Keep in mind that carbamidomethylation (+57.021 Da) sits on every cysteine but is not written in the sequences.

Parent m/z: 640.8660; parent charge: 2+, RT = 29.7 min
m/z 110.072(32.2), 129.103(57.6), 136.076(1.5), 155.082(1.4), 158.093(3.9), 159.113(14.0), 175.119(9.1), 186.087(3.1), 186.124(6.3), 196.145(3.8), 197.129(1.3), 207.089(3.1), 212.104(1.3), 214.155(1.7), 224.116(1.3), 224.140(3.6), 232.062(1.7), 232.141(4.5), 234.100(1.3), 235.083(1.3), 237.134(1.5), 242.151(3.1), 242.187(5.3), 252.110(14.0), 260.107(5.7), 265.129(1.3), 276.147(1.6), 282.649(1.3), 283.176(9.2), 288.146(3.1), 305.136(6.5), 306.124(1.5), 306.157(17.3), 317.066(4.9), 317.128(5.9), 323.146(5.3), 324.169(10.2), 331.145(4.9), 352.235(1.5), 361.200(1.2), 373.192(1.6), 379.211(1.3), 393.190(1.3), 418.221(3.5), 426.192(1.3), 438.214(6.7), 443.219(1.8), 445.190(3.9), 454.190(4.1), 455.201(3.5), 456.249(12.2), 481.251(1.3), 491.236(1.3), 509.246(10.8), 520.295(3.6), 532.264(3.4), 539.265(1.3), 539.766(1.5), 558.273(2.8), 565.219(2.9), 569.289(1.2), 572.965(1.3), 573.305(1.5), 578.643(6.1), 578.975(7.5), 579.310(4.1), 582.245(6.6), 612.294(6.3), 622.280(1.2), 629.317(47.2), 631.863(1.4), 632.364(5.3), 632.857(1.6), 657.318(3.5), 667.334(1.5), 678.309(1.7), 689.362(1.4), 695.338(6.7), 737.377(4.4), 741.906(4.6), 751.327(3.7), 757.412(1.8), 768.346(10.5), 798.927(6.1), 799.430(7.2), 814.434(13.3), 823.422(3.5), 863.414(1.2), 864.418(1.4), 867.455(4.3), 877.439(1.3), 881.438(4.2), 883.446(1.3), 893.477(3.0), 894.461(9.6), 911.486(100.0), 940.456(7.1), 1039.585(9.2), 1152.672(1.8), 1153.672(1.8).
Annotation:
158.09	y1-NH3
175.12	y1
214.16	a2
224.14	b2-H2O
242.15	b2
283.18	KPG internal
352.24	b3-H2O
361.20	y2
379.21	y6++
418.22	y3
456.25	y8++
520.30	y9++
532.26	y4
612.29	y5-NH3
629.32	y5
631.86	parent-H2O++
757.41	y6
814.43	y7
894.46	y8-NH3
911.49	y8
1039.59	y9
1152.67	y10
1153.67	y10 M+1
What it could be:
* QLKPGKPNGWR, confident
Modifications: none; Monoisotopic mass: 1279.7149 Da; Explained intensity: 39%; Species: Homo sapiens; Order not shown by the fragments: none

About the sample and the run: Species: Homo sapiens. MS2 fragmentation method: HCD.